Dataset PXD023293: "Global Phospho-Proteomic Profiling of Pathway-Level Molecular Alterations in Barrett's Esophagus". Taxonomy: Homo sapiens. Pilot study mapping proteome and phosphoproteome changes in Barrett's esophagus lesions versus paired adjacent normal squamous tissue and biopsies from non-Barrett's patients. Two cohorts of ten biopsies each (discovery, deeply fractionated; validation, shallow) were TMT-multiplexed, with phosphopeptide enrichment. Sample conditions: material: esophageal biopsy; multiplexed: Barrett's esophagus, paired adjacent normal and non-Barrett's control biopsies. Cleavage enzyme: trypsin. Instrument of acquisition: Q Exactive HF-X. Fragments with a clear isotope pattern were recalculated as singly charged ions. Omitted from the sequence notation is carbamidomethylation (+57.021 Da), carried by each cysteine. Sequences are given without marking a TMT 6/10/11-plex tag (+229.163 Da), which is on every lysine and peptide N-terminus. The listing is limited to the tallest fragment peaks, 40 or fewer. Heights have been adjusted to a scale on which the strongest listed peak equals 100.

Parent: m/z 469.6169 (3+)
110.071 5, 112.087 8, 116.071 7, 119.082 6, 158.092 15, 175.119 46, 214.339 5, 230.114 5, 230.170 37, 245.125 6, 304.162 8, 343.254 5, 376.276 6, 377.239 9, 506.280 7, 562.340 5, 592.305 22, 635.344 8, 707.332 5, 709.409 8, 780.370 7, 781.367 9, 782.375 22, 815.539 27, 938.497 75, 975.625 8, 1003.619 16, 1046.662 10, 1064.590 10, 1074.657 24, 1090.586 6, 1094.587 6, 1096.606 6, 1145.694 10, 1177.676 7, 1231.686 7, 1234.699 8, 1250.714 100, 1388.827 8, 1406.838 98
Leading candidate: IKDSTAASR
Certainty: 0.99
Modifications: only the fixed ones | Theoretical neutral mass: 1405.8295 Da | Bonds covered: 7 of 8 | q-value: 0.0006 | Taxon: Homo sapiens | Precursor neutral mass: 1405.829 Da | Residues whose order the peaks leave open: S4-T5
What each peak is:
  1406.84 precursor
  175.12 y_1
  230.17 cleaved tag
  815.54 b_3
  1074.66 b_6
  592.31 y_6
  1003.62 b_5
  158.09 y_1-NH3
  1145.69 b_7
  1064.59 y_8
  1046.66 a_6
  975.63 a_5
  112.09 imm R-NH3
  245.13 y_2-NH3
  230.11 int(AAS)
  707.33 y_7
  343.25 b_1